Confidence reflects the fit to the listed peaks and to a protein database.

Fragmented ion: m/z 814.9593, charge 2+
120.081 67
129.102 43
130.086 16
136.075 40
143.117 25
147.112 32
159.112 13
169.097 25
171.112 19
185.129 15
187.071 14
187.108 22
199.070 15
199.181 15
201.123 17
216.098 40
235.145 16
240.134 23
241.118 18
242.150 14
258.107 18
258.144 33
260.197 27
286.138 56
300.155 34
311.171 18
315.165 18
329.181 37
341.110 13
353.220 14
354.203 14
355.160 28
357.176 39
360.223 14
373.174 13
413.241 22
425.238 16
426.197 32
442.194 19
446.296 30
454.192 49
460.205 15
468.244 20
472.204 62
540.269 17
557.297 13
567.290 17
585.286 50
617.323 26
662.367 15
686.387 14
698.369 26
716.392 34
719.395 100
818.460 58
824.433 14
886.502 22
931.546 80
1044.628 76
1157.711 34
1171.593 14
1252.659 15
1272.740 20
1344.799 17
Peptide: DGIADIILVGSESVIK
Probability: 99%
Alternatives: none
Calculated monoisotopic mass: 1627.9033 Da | Mass error: +0.5 ppm | Backbone bonds with an ion: 11 of 15 | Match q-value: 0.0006 | Precursor neutral mass: 1627.904 Da | Order not fixed by the main ion series: D1-I3, S11-E12, S13-V14
Labelled peaks: 147.112: y1+; 260.197: y2+; 446.296: y4+; 662.367: y6+; 719.395: y7+; 818.460: y8+; 931.546: y9+; 1044.628: y10+; 1157.711: y11+; 1272.740: y12+; 286.138: b3+; 357.176: b4+; 472.204: b5+; 585.286: b6+; 698.369: b7+; 129.102: y1-H2O+; 130.086: y1-NH3+; 454.192: b5-H2O+; 258.144: a3+; 329.181: a4+; 143.117: int(GI-CO); 159.112: int(SV-CO); 169.097: int(SV-H2O); 171.112: int(GI); 185.129: int(IA); 187.071: int(AD); 187.108: int(SV); 242.150: int(GIA); 300.155: int(IAD); 373.174: int(VGSE); 413.241: int(IADI)

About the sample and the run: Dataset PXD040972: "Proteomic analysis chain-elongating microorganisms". Sample details: organism: Clostridium kluyveri-dominated enrichment culture; material: cell pellet; medium: mineral medium. The digesting enzyme was trypsin. The measurements used Q Exactive as the mass spectrometer and HCD for fragmentation.